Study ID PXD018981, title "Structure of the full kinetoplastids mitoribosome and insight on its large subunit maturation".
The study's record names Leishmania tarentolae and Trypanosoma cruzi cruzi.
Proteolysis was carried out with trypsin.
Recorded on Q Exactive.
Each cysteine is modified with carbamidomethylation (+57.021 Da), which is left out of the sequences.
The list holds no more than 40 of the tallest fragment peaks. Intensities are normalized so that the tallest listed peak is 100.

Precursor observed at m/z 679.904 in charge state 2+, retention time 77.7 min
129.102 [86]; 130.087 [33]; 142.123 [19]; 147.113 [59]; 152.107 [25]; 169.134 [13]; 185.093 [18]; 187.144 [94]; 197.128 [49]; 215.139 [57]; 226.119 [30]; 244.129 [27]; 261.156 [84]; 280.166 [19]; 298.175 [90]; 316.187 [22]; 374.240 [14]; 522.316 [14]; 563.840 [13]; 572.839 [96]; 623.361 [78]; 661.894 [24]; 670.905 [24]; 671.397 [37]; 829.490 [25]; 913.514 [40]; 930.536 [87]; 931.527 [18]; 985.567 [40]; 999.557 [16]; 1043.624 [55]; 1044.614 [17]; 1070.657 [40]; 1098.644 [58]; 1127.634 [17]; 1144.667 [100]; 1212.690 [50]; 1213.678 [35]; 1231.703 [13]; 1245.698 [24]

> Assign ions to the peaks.
147.113 is y1, 261.156 is y2, 374.240 is y3, 829.490 is y7, 930.536 is y8, 1043.624 is y9, 522.316 is y9^2, 1144.667 is y10, 572.839 is y10^2, 623.361 is y11^2, 215.139 is b2, 316.187 is b3, 985.567 is b9, 1098.644 is b10, 1212.690 is b11, 129.102 is y1-H2O, 130.087 is y1-NH3, 244.129 is y2-NH3, 913.514 is y8-NH3, 1127.634 is y10-NH3, 563.840 is y10-H2O^2, 197.128 is b2-H2O, 298.175 is b3-H2O, 187.144 is a2, 1070.657 is a10, 670.905 is p-H2O^2, 671.397 is p-NH3^2

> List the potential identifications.
LTTLTVREALNK
Reliability: 0.99
Other possibilities: nothing close